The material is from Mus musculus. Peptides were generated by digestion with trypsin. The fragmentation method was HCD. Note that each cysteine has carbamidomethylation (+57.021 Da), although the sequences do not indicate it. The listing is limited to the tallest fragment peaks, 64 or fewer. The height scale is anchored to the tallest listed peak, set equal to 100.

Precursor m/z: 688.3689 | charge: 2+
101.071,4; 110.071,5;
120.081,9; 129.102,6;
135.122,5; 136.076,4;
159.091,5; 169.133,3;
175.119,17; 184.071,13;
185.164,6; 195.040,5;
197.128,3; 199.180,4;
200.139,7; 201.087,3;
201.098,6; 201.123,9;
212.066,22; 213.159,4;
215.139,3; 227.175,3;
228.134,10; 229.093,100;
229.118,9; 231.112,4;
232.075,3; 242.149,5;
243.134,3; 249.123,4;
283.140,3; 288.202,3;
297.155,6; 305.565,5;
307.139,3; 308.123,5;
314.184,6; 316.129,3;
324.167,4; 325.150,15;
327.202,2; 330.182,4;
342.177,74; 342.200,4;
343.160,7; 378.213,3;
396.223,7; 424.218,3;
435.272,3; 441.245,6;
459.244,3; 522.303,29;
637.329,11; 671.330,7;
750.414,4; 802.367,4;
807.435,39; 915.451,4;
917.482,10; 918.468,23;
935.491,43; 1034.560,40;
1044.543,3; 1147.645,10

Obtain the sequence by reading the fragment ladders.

The 2+ precursor ion, m/z 688.3689, has neutral mass 1374.723 Da.

y ladder, starting at 19.018 for water plus a proton, read from the C-terminus:
y1 175.119: +156.101 = R
y2 288.202: +113.083 = L/I
y3 435.272: +147.070 = F
y4 522.303: +87.031 = S
y5 637.329: +115.026 = D
y6 750.414: +113.085 = L/I
y7 807.435: +57.021 = G
y8 935.491: +128.056 = Q
y9 1034.560: +99.069 = V
y10 1147.645: +113.085 = L/I
End of the y ladder to MH+: 228.09 = possibly M + P, or N + N

Stepping through the b ions from the N-terminus, beginning from a proton (1.007):
b2 229.093: +228.086 = possibly M + P, or N + N
b3 342.177: +113.084 = L/I
b4 441.245: +99.068 = V

So far the sequence reads [228.086]LVQGLDSFLR, with masses in place of the unread parts. I and L are not distinguished.

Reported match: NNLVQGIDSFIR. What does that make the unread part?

The gap of 228.086 is NN, calculated 228.086.
The peptide's calculated mass is 1374.726 Da.

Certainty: secure
Peak labels: {"229.093": "b2", "342.177": "b3", "935.491": "y8", "1034.560": "y9", "807.435": "y7", "522.303": "y4", "918.468": "y8-NH3", "212.066": "b2-NH3", "175.119": "y1", "325.150": "b3-NH3", "637.329": "y5", "917.482": "y8-H2O", "228.134": "internal NL", "1147.645": "y10", "120.081": "immonium F", "229.118": "internal ID", "201.123": "internal ID-CO", "200.139": "internal NL-CO", "185.164": "internal LV-CO", "314.184": "a3", "201.098": "a2", "441.245": "b4", "750.414": "y6", "324.167": "b3-H2O", "213.159": "internal LV", "101.071": "immonium Q", "424.218": "b4-NH3", "288.202": "y2", "459.244": "y8-H2O++", "435.272": "y3", "327.202": "internal NLV"}